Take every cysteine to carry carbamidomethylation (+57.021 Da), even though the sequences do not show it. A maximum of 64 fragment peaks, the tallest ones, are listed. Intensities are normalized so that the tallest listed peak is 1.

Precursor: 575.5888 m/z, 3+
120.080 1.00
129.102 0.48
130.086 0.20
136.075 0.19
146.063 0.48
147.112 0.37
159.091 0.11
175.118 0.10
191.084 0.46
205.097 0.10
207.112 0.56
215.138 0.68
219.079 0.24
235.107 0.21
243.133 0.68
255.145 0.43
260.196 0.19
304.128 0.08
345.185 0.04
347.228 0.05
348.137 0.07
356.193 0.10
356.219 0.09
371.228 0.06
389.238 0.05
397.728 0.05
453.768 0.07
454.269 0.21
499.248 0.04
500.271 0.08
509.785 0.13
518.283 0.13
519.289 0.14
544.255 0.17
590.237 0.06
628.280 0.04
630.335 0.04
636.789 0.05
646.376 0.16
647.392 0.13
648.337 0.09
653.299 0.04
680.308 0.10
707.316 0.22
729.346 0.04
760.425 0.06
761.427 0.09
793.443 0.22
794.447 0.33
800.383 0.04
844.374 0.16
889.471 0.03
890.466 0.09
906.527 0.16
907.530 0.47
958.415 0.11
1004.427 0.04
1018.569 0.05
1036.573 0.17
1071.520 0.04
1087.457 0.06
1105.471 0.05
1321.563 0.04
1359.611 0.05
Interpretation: MSFSSNLNHYGMTHV (99%)
Modifications: none
Monoisotopic mass: 1723.7447 Da
Precursor error: -0.1 ppm
Explained intensity: 30%
Backbone bonds with an ion: 9 of 14
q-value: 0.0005
Protein match: Acetyl-CoA carboxylase 1 (ACACA, Q13085)
Position in protein: 1200-1214
Taxon: Homo sapiens
Observed mass: 1723.745 Da
Specificity: one end was not made by the enzyme
Assigned peaks: 120.080 F immonium | 191.084 a2 | 255.145 y2 | 219.079 b2 | 707.316 y6 | 136.075 Y immonium | 544.255 y5 | 844.374 y7 | 958.415 y8 | 680.308 y12²⁺ | 356.193 y3 | 348.137 b3-H2O | 636.789 y11²⁺ | 1359.611 y12 | 628.280 y11-NH3²⁺

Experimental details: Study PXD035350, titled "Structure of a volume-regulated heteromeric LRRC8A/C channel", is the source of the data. The study covers Homo sapiens and Mus musculus. Digestion protease: trypsin. Instrument for these spectra: Orbitrap Exploris 480.